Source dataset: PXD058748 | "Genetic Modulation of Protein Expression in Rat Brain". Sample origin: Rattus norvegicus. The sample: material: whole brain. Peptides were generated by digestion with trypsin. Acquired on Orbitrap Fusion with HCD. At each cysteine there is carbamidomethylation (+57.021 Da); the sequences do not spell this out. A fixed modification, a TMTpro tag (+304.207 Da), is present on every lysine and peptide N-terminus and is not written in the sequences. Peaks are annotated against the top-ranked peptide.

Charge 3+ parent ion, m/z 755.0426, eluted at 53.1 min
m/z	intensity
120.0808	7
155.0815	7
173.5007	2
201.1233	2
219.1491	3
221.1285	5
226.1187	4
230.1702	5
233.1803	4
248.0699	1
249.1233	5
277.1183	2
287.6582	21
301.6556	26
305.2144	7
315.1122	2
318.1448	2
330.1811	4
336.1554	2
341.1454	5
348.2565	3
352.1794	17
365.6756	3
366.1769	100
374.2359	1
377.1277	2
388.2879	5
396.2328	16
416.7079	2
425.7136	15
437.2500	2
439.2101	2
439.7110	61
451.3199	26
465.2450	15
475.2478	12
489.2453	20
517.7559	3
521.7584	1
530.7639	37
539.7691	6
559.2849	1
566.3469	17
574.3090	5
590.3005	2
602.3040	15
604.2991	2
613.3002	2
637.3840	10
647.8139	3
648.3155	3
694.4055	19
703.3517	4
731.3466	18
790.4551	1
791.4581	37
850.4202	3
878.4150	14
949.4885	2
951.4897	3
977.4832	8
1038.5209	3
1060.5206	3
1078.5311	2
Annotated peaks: y1+ +K (451.32), y2+ +D (566.35), y3+ +A (637.38), y4+ +G (694.41), y5+ +P (791.46), y5++ (396.23), y6+ +C (951.49), y7+ +S (1038.52), b1+ +C (465.25), b2+ +H (602.30), b2++ (301.66), b3+ +E (731.35), b3++ (366.18), b4+ +F (878.42), b4++ (439.71), b5+ +V (977.48), b5++ (489.25), b6+ +T (1078.53), b6++ (539.77), b7++ +F (613.30), b6-H2O+ (1060.52), b6-H2O++ (530.76), b7-H2O++ (604.30), b8-H2O++ (647.81), a1+ (437.25), a2+ (574.31), a3+ (703.35), a4+ (850.42), a5+ (949.49), internal-PG (155.08), internal-VT (201.12), internal-TF-CO (221.13), internal-PGA (226.12), internal-SC (248.07), internal-TF (249.12), internal-EF (277.12), internal-CPG (315.11), internal-TFS-H2O (318.14), internal-TFS (336.16), internal-PGAD (341.15), Imm-F (120.08), tag ion (305.21), b8-H2O++ 13C (648.32)
Hits:
- CHEFVTFSCPGADK (confidence 99%)
Modified residues: only the fixed ones | Chemical formula: C87[13C]14H153N21[15N]4O29S2 | Monoisotopic mass: 2262.1059 Da | Backbone bonds with an ion: 13 of 13 | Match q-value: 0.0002 | Precursor neutral mass: 2262.106 Da